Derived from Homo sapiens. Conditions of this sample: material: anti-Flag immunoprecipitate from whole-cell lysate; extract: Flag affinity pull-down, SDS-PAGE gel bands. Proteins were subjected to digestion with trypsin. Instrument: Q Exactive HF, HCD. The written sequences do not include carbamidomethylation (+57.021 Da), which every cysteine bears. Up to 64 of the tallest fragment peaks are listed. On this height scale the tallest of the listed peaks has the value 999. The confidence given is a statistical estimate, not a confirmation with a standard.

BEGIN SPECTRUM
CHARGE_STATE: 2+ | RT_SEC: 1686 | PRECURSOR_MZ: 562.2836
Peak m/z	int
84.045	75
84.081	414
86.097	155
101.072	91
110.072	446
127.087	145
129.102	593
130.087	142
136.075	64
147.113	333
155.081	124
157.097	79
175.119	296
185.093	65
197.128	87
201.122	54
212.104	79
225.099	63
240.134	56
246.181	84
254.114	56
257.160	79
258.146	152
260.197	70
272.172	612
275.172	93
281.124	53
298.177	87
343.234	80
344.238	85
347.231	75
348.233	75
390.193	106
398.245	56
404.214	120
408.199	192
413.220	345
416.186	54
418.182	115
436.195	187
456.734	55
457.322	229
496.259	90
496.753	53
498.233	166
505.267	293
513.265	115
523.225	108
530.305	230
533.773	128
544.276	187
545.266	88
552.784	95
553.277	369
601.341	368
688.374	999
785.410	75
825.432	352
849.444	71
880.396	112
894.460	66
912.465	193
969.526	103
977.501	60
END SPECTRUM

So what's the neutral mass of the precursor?
The m/z less the proton mass (1.00728), all multiplied by 2, is 1122.553 Da.

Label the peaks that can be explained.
[(86.097, "immonium L/I"), (110.072, "immonium H"), (127.087, "int. GP-CO"), (155.081, "int. GP"), (157.097, "int. PS-CO"), (175.119, "y(1)"), (185.093, "int. PS"), (212.104, "b(3)"), (225.099, "int. SH"), (281.124, "b(4)-H2O"), (404.214, "y(8)-H2O++"), (408.199, "a(5)"), (413.220, "y(8)++"), (418.182, "b(5)-H2O"), (436.195, "b(5)"), (456.734, "y(9)++"), (496.259, "y(10)-H2O++"), (496.753, "y(10)-NH3++"), (505.267, "y(10)++"), (523.225, "b(6)"), (530.305, "y(5)"), (533.773, "y(11)++"), (553.277, "p-H2O++"), (601.341, "y(6)"), (688.374, "y(7)"), (825.432, "y(8)"), (894.460, "y(9)-H2O"), (912.465, "y(9)")]

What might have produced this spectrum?
GGPSHSAGANLR
ID confidence: 99%
Competing matches: none

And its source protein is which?
tRNA endonuclease ANKZF1 (ANKZF1, Q9H8Y5), residues 253 to 264.

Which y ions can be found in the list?
y1, y5, y6, y7, y8, y9, y10 and y11.